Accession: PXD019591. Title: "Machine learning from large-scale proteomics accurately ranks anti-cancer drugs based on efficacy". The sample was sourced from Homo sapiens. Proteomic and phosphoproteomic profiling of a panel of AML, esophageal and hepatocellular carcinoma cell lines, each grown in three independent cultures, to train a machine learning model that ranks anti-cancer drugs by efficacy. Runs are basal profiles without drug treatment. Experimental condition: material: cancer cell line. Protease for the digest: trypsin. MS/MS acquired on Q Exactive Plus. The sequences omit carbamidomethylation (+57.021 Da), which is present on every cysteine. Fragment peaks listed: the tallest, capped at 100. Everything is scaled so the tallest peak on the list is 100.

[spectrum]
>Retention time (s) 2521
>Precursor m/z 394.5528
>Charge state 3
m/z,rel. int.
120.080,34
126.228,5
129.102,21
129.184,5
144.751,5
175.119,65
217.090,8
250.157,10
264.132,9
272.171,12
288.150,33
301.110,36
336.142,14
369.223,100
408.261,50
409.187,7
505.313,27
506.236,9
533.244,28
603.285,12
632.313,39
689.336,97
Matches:
#1 KLS[+79.9663]PPPLPPR - very strong
PTMs: phosphorylation on S3
Formula: C52H89N14O15P
Monoisotopic mass: 1180.6369 Da
Mass error: -0.3 ppm
Explained intensity: 45%
Bonds covered: 6 of 9
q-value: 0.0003
From protein: Phosphatidylinositol 4-phosphate 3-kinase C2 domain-containing subunit beta (PIK3C2B, O00750)
Location: 153-162
Taxon: Homo sapiens
Peak identities: y_1 = 175.119; y_2 = 272.171; y_3 = 369.223; b_3 = 409.187; b_4 = 506.236; b_5 = 603.285; b_4-H3PO4 = 408.261; b_5-H3PO4 = 505.313